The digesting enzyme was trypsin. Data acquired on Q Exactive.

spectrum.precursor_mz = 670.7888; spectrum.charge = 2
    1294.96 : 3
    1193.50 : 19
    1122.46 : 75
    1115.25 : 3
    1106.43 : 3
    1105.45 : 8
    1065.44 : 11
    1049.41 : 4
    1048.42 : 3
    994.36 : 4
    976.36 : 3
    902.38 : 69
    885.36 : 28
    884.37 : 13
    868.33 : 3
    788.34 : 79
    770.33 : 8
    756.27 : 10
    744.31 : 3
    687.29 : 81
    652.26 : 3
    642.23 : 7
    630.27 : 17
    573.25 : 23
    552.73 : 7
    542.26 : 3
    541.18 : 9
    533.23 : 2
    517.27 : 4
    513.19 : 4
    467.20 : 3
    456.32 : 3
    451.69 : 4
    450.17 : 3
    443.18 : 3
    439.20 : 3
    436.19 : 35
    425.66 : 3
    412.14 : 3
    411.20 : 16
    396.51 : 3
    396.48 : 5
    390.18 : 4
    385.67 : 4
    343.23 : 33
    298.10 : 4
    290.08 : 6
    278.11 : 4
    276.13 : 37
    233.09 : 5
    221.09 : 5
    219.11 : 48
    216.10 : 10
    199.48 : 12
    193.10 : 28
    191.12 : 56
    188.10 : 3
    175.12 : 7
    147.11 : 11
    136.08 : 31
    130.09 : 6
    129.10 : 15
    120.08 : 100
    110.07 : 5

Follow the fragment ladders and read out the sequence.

The precursor has m/z 670.7888 and charge 2+, which gives a neutral mass of 1339.563 Da.

y ladder (C-terminus first), start = water + proton (19.018):
y1 147.11: +128.09 = K
y3 436.19: +289.08 = tentatively C(+57.02) + E, order unknown
y4 573.25: +137.06 = H
y5 630.27: +57.02 = G
y6 687.29: +57.02 = G
y7 788.34: +101.05 = T
y8 902.38: +114.04 = N
y10 1122.46: +220.08 = tentatively G + Y, order unknown
y11 1193.50: +71.04 = A
From the end of the y ladder to the whole peptide (MH+): 147.07 = F

b series, read from the N-terminus, beginning at a proton (1.007):
b2 219.11: +218.10 = tentatively A + F, order unknown
b3 276.13: +57.02 = G

Across the two ladders, b 276.13 to the complement of y 902.38: 163.07 = Y

These steps get as far as FAGYNTGGH[289.08]K, leaving the gaps open.

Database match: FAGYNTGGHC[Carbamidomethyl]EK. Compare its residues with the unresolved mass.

289.08 Da is C[Carbamidomethyl]E, whose residues add up to 289.073.
Calculated mass 1339.562 Da; observed 1339.563 Da.

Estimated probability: 99%
Fragment matches:
y1	147.11
y3	436.19
y4	573.25
y5	630.27
y6	687.29
y7	788.34
y8	902.38
y8++	451.69
y9++	533.23
y10	1122.46
y11	1193.50
b2	219.11
b3	276.13
y1-H2O	129.10
y1-NH3	130.09
y7-H2O	770.33
y7-H2O++	385.67
y8-H2O	884.37
y8-NH3	885.36
y8-NH3++	443.18
y9-NH3	1048.42
y10-NH3	1105.45
y10-H2O++	552.73
a2	191.12
internal NT-CO	188.10
internal GY-CO	193.10
internal NT	216.10
internal GY	221.09
internal YN	278.11
internal C[Carbamidomethyl]E	290.08
internal HC[Carbamidomethyl]	298.10
internal GGHC[Carbamidomethyl]	412.14
Imm-H	110.07
Imm-F	120.08
Imm-Y	136.08